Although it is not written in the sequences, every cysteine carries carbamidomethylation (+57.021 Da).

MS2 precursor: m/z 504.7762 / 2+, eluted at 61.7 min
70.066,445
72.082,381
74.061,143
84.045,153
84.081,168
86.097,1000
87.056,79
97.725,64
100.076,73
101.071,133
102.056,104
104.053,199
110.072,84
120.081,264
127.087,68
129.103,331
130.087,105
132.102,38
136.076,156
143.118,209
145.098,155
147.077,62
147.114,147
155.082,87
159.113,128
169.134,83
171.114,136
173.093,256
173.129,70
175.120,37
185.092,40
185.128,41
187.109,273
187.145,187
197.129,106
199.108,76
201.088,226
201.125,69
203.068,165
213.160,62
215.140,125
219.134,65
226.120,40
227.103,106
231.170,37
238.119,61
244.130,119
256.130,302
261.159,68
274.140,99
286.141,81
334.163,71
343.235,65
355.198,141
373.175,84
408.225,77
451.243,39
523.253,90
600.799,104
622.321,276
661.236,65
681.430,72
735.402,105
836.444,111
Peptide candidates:
#1 ATTIVDFNK | very high
Modified residues: none | Elemental formula: C45H73N11O15 | Theoretical neutral mass: 1007.5288 Da | Cleavages seen: 7 of 8 | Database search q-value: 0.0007 | From protein: Uncharacterized protein (NEMVEDRAFT_v1g207976, A7S7G8) | Residues: 164-172 | Species: Nematostella vectensis | Observed mass: 1007.538 Da | Order not fixed by the main ion series: A1-T2
Annotation: Imm-V = 72.082, Imm-T = 74.061, Imm-K-NH3 = 84.081, Imm-L/I = 86.097, Imm-N = 87.056, Imm-F = 120.081, y1-H2O = 129.103, y1-NH3 = 130.087, a2 = 145.098, y1 = 147.114, b2-H2O = 155.082, b2 = 173.093, TI-CO internal = 187.145, TI-H2O internal = 197.129, IV internal = 213.160, TI internal = 215.140, y2-NH3 = 244.130, b3-H2O = 256.130, y2 = 261.159, b3 = 274.140, y3 = 408.225, y4 = 523.253, y5 = 622.321, y6 = 735.402, y7 = 836.444

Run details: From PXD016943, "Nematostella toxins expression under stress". This sample is of Nematostella vectensis origin. Experimental condition: material: whole polyps (3 females pooled); strain: North Carolina population; treatment: control (20 °C, normal conditions). Cleaved with trypsin. Precursors were fragmented using HCD; instrument: Q Exactive.